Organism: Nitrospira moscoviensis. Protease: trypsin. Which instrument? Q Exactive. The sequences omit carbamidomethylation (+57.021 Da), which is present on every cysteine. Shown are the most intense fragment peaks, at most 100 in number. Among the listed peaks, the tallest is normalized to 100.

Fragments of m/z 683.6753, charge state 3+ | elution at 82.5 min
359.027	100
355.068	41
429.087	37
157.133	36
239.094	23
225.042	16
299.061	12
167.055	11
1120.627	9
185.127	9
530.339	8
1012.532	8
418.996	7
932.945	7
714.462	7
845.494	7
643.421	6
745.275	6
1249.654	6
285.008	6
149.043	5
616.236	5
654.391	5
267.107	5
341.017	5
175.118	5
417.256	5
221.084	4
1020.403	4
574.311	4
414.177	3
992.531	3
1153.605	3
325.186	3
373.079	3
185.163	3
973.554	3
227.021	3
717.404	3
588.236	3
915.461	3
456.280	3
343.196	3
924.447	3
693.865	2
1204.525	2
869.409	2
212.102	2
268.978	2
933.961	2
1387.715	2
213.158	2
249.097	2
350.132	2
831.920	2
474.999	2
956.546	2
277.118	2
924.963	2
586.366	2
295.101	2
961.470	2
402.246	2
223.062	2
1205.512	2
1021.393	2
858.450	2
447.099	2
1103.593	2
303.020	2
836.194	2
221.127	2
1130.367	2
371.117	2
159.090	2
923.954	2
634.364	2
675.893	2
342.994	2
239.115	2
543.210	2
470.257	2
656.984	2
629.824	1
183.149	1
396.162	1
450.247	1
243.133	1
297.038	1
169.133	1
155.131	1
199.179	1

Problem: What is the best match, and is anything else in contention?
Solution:
* AISDFEHEFQMALINRK [99%]

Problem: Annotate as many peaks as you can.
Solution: 157.133 a2 | 185.127 b2 | 350.132 int(SDF) | 396.162 int(FEH-H2O) | 414.177 int(FEH) | 417.256 y3 | 530.339 y4 | 643.421 y5 | 693.865 y11++ | 714.462 y6 | 831.920 y13++ | 845.494 y7 | 923.954 y15-H2O++ | 924.447 y15-NH3++ | 932.945 y15++ | 956.546 y8-NH3 | 973.554 y8 | 1103.593 y9-NH3 | 1120.627 y9 | 1204.525 b10 | 1249.654 y10

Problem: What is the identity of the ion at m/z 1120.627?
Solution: The peak at m/z 1120.627 is the ion y9, which here means the last 9 residues (FQMALINRK), charge 1+.